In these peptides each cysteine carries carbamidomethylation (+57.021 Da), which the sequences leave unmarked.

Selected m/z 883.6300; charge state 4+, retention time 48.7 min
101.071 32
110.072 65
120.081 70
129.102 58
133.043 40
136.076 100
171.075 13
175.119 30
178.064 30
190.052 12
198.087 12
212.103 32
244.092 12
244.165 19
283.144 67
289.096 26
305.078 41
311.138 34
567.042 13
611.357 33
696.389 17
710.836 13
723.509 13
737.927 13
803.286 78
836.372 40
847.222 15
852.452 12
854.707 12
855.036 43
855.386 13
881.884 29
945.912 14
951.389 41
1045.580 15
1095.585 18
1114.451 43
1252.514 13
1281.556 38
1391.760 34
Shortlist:
- FYCQQNEPNMTTQKGPENLHYDQGCQTSR (prob. 60%)
- something unlisted (prob. 40%)
Measured neutral mass: 3530.491 Da
Annotated peaks:
101.071 32 immonium Q
110.072 65 immonium H
120.081 70 immonium F
129.102 58 ?
133.043 40 immonium C(cam)
136.076 100 immonium Y
171.075 13 ?
175.119 30 y1
178.064 30 ?
190.052 12 ?
198.087 12 ?
212.103 32 int(PN)
244.092 12 int(NE)
244.165 19 ?
283.144 67 a2
289.096 26 int(CQ)
305.078 41 ?
311.138 34 b2
567.042 13 ?
611.357 33 ?
696.389 17 ?
710.836 13 ?
723.509 13 ?
737.927 13 ?
803.286 78 ?
836.372 40 y7
847.222 15 ?
852.452 12 ?
854.707 12 y22+++
855.036 43 ?
855.386 13 ?
881.884 29 ?
945.912 14 ?
951.389 41 y8
1045.580 15 ?
1095.585 18 ?
1114.451 43 y9
1252.514 13 ?
1281.556 38 y22++
1391.760 34 ?

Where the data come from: In terms of species, the sample is from Homo sapiens. The sample: material: peripheral blood mononuclear cells; treatment: untreated control; extract: nuclear proteins; method: Q Exactive LC-MS/MS. Protease used: trypsin. Fragmentation was carried out by HCD.